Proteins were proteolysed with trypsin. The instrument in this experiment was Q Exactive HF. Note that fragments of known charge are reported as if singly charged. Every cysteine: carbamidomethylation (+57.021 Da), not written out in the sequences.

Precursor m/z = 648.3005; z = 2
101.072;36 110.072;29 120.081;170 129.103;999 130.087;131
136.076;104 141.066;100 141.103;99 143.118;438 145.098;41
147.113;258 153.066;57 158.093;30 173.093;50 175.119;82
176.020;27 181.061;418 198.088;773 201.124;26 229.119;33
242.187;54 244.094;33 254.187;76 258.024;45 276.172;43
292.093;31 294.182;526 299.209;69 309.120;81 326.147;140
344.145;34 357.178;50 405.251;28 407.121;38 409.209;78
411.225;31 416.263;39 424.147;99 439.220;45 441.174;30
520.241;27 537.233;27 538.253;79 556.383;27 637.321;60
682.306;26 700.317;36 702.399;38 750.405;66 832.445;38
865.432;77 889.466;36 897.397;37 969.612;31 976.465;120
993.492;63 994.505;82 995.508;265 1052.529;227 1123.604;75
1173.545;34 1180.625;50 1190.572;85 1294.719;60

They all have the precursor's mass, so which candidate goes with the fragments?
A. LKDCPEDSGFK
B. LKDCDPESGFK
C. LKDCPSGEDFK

It's C: LKDCPSGEDFK.

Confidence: confident
Identified fragments: 129.103 is y1-18 | 294.182 is y2 | 147.113 is y1 | 120.081 is imm. F | 130.087 is y1-17 | 538.253 is y4 | 409.209 is y3 | 242.187 is b2 | 276.172 is y2-18 | 520.241 is y4-18 | 682.306 is y6